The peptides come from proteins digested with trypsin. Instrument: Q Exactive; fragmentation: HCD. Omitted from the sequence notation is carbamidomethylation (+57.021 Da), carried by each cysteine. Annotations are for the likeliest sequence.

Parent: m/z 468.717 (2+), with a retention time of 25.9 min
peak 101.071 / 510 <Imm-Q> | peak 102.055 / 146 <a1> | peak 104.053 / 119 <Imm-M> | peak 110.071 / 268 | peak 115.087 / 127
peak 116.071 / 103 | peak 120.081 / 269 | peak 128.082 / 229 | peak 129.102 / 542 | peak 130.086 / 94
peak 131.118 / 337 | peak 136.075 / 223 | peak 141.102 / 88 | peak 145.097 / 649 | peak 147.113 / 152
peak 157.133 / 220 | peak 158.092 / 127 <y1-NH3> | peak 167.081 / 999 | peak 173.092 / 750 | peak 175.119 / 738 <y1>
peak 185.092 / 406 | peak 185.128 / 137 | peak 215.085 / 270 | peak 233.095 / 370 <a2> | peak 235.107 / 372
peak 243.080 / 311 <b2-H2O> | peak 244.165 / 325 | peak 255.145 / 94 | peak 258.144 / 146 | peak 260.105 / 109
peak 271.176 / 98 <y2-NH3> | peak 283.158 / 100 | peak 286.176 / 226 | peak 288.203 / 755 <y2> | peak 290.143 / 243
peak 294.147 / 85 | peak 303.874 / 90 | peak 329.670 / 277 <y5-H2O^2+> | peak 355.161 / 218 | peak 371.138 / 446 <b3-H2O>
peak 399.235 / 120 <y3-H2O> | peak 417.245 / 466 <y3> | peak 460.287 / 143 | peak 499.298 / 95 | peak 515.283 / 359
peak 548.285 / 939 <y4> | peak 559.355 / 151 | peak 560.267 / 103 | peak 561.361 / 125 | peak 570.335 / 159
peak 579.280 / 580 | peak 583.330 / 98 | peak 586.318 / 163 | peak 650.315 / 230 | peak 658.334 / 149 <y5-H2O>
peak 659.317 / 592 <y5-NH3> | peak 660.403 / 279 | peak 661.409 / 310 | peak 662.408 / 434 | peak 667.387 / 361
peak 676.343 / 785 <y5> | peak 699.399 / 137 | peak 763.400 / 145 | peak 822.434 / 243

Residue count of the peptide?
Residues: 7.

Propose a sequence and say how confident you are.
1) EMQMELR (0.99)

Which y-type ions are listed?
y1, y2, y3, y4 and y5.

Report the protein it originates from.
Serine/threonine/tyrosine-interacting-like protein 2 (STYXL2, Q5VZP5), residues 842 to 848.